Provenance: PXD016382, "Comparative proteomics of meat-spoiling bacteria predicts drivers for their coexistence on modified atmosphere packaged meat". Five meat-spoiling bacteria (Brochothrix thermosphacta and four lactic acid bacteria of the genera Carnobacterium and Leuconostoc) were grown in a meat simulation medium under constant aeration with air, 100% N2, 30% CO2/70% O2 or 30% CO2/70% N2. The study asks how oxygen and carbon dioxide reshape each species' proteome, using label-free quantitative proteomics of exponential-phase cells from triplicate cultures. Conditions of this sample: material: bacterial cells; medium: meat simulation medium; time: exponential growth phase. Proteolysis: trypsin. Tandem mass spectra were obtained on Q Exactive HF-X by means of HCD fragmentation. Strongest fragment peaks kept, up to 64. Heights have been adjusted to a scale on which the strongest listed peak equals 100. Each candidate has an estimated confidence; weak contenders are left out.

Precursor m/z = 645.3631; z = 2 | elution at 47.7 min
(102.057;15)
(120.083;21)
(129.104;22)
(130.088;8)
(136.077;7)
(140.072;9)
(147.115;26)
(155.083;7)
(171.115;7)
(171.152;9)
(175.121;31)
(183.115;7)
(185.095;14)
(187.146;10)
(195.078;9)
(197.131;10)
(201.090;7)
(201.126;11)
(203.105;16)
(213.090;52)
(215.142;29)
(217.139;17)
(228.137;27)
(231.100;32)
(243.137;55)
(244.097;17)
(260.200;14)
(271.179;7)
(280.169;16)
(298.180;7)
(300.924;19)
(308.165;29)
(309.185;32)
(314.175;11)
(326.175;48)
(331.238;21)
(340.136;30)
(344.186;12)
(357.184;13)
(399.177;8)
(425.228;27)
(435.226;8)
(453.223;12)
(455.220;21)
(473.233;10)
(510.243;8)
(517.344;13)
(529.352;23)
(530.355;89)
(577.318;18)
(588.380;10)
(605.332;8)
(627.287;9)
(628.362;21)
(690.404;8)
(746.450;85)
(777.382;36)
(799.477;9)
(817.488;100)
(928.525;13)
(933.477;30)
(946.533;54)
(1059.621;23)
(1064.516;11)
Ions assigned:
a1	102.057
y1-H2O	129.104
y1-NH3	130.088
y1	147.115
int(VA)	171.115
int(TL-CO)	187.146
int(TL-H2O)	197.131
int(EA)	201.090
a2	203.105
b2-H2O	213.090
int(TL)	215.142
b2	231.100
int(LE)	243.137
y2	260.200
int(LEA)	314.175
b3-H2O	326.175
y3	331.238
b3	344.186
b4-H2O	455.220
b4	473.233
y5	517.344
y6	588.380
y8	746.450
y9-H2O	799.477
y9	817.488
y10-H2O	928.525
y10	946.533
y11	1059.621
Assignment: ETLEATGASVALK
Conf.: 90%
Formula: C55H96N14O21; Precursor error: +18.7 ppm; Intensity explained: 53%; Bond coverage: 9 of 12; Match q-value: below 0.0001; From protein: Large ribosomal subunit protein bL12 (rplL, A0A9Q3SVM8); Taxon: Leuconostoc gasicomitatum; Precursor neutral mass: 1288.712 Da